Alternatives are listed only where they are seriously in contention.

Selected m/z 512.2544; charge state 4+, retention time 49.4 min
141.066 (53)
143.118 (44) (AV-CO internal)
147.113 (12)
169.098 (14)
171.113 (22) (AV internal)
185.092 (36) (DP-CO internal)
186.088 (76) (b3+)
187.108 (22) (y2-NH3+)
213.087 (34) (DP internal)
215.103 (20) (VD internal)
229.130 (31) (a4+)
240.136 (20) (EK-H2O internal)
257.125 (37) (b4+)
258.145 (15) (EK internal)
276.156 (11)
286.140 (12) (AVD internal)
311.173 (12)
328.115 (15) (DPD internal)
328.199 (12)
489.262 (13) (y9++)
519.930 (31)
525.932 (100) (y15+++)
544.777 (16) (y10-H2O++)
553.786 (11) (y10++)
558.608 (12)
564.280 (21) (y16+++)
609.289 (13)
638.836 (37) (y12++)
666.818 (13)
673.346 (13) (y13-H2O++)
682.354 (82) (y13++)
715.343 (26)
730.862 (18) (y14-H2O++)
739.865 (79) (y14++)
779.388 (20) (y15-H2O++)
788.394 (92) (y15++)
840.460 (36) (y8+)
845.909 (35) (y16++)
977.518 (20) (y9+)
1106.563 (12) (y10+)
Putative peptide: GGAAVDPDSGLEHSAHVLEKG
Confidence: very strong, 99%
Modifications: none | Molecular formula: C86H136N26O32 | Theoretical neutral mass: 2044.9814 Da | Error: +3.5 ppm | From protein: Poly [ADP-ribose] polymerase 1 (PARP1, P09874) | Species: Homo sapiens | Measured neutral mass: 2044.988 Da

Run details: Taxon: Homo sapiens. Fragmentation | HCD.